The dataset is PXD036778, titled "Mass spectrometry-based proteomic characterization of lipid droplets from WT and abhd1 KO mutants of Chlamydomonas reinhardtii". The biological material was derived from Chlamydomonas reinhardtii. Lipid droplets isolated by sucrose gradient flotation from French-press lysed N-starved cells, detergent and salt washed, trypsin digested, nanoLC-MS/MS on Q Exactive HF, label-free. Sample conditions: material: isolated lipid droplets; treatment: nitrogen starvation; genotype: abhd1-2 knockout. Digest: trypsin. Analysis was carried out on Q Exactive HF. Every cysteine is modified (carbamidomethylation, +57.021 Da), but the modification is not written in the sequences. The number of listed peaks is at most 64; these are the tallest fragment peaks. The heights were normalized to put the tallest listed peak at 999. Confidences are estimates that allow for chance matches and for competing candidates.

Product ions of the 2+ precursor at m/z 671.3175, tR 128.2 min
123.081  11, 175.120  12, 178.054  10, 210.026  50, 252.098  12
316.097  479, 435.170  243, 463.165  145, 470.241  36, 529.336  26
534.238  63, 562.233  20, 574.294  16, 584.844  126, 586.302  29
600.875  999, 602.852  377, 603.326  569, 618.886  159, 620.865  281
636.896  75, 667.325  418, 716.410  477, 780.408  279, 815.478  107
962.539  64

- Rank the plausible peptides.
  1) [Gln->pyro-Glu]-QGM[Oxidation]FVLPFM[Oxidation]TR | 99%

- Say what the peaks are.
  175.120: y1 | 252.098: b3-CH4SO | 316.097: b3 | 435.170: a4 | 463.165: b4 | 534.238: a5 | 562.233: b5 | 603.326: y5-CH4SO | 667.325: y5 | 716.410: y6-CH4SO | 780.408: y6 | 815.478: y7-CH4SO

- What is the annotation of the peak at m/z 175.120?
  The ion at m/z 175.120 is y1, corresponding to the last residue (R), charge 1+.

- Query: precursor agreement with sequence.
  The m/z should be 671.3201 in theory, so the error is -3.9 ppm.

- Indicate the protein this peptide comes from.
  Photosystem II CP47 reaction center protein (psbB, P37255), residues 58 to 68.

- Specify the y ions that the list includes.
  y1, y5 and y6.